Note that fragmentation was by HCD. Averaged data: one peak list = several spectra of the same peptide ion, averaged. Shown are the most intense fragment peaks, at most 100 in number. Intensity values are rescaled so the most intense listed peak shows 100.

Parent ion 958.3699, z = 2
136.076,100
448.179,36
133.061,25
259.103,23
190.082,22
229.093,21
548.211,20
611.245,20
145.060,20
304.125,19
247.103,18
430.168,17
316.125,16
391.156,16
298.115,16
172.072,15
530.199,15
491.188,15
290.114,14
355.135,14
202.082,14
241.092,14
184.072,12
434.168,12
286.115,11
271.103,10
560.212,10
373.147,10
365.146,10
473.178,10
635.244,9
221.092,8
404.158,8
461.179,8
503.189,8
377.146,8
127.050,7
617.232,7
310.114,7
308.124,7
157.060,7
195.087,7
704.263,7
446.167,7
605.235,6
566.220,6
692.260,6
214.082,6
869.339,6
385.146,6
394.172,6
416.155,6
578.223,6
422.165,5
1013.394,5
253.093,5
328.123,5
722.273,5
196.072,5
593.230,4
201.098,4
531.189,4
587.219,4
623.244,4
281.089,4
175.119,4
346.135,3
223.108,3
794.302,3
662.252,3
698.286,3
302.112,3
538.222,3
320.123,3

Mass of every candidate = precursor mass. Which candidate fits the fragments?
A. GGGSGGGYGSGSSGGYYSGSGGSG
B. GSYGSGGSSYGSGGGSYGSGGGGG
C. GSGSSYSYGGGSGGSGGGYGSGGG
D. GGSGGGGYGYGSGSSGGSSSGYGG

Final answer: B, GSYGSGGSSYGSGGGSYGSGGGGG. Matched b and y fragment ions: 7 for A, 13 for B, 7 for C and 7 for D.

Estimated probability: 0.99
Fragment matches: 127.050 = b2-H2O; 133.061 = y2; 136.076 = imm(Y); 145.060 = b2; 172.072 = y3-H2O; 184.072 = internal-GSG-H2O; 190.082 = y3; 202.082 = internal-GSG; 221.092 = internal-YG; 229.093 = y4-H2O; 247.103 = y4; 259.103 = internal-GSGG; 290.114 = b3-H2O; 304.125 = y5; 308.124 = b3; 365.146 = b4; 373.147 = y6-H2O; 391.156 = y6; 430.168 = y7-H2O; 434.168 = b5-H2O; 448.179 = y7; 491.188 = b6-H2O; 538.222 = a7; 548.211 = b7-H2O; 566.220 = b7; 593.230 = y8-H2O; 611.245 = y8; 635.244 = b8-H2O; 722.273 = b9-H2O; 794.302 = y11-H2O; 869.339 = y12; 1013.394 = y14